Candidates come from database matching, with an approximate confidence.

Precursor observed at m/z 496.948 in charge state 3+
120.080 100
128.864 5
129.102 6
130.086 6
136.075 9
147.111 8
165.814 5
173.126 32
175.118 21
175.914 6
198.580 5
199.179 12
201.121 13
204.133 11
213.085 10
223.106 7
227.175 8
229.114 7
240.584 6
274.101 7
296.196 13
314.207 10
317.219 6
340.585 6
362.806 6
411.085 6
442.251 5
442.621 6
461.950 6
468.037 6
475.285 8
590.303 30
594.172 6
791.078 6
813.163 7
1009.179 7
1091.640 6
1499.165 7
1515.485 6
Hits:
* LLSLPDFLDASIGK | 0.99
Modifications: none; Chemical formula: C69H113N15O21; Matched intensity: 64%; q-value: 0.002; Order not fixed by the main ion series: L4-L8, A10-S11
Peak labels: 120.080: immonium F, 173.126: internal LS-CO, 590.303: y6, 201.121: internal LS, 296.196: b3-H2O, 199.179: a2, 204.133: y2, 314.207: b3, 213.085: internal PD, 227.175: b2, 147.111: y1, 475.285: y5, 274.101: internal DAS, 317.219: y3, 129.102: y1-H2O, 130.086: y1-NH3

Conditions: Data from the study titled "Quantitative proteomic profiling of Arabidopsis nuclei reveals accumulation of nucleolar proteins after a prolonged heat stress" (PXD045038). The analysed material came from Arabidopsis thaliana. The study asks how heat stress changes the nuclear proteome of Arabidopsis seedlings. Nuclei were isolated from 15-day-old Col-0 seedlings at 22 °C, after 37 °C for 4 h or 24 h, and after 24 h recovery at 22 °C, with three biological replicates each, and analysed by label-free quantification. Digestion: trypsin. Which instrument? Q Exactive Plus.